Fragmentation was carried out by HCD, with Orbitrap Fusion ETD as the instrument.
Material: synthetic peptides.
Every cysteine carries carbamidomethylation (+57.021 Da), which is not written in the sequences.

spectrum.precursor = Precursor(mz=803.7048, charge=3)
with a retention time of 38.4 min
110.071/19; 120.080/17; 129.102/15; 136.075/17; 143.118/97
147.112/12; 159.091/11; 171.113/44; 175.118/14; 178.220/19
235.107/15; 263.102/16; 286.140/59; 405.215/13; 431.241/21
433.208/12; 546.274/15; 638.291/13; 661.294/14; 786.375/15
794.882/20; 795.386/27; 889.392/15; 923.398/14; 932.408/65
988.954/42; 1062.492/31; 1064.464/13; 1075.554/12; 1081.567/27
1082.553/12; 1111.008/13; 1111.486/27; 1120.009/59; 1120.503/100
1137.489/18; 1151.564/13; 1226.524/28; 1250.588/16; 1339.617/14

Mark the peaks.
imm(H) at 110.07, imm(F) at 120.08, y1-H2O at 129.10, imm(Y) at 136.08, a2 at 143.12, y1 at 147.11, b2 at 171.11, internal-DF-CO at 235.11, internal-DF at 263.10, b3 at 286.14, a4 at 405.22, y3 at 431.24, b4 at 433.21, y5 at 661.29, b17²⁺ at 932.41, y17²⁺ at 988.95, y18²⁺ at 1062.49, y19-H2O²⁺ at 1111.01, y19-NH3²⁺ at 1111.49, y19²⁺ at 1120.01, y19²⁺ 13C at 1120.50, y10 at 1226.52, y11 at 1339.62

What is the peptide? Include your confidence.
AVDFLSNEGHIYSTVDDDHFK (almost certain)

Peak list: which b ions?
b2, b3, b4 and b17.

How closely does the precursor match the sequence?
Error +0.2 ppm vs. calculated m/z 803.7046.

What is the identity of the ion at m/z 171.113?
Ion: b2. m/z: 171.113. Corresponds to the first 2 residues (AV), charge 1+.

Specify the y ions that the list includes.
y1, y3, y5, y10, y11, y17, y18 and y19.